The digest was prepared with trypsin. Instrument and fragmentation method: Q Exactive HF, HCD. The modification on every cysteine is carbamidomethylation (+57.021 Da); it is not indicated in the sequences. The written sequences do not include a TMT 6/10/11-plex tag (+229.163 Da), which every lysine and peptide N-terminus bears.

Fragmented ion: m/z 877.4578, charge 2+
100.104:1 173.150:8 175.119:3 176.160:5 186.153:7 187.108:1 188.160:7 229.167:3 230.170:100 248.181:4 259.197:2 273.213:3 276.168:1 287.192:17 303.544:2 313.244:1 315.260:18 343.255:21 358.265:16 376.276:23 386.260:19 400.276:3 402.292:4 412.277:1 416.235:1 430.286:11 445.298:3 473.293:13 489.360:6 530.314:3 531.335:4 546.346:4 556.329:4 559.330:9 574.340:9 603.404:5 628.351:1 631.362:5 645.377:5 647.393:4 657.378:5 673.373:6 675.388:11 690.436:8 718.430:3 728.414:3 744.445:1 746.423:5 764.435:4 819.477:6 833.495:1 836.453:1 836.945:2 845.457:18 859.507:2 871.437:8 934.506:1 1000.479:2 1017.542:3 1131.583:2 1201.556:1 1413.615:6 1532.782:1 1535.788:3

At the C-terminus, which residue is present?
K = lysine.

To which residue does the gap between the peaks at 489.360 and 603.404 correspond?
A gap of 114.044 fits asparagine (N), residue mass 114.043.

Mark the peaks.
376.276  y1
489.360  y2
603.404  y3
690.436  y4
819.477  y5
934.506  y6
343.255  b1
430.286  b2
559.330  b3
673.373  b4
358.265  y1-H2O
1017.542  y7-CH4SO
1131.583  y8-CH4SO
412.277  b2-H2O
871.437  b6-CH4SO
1000.479  b7-CH4SO
1201.556  b9-CH4SO
315.260  a1
402.292  a2
531.335  a3
645.377  a4
845.457  precursor-CH4SO^2
230.170  tag ion

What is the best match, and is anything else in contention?
LSENM[Oxidation]DESNLK
How sure: 99%
Could also be: n/a

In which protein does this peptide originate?
Light harvesting protein (Lhcf7, R1DY94), residues 52 to 62.

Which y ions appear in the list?
y1, y2, y3, y4, y5 and y6.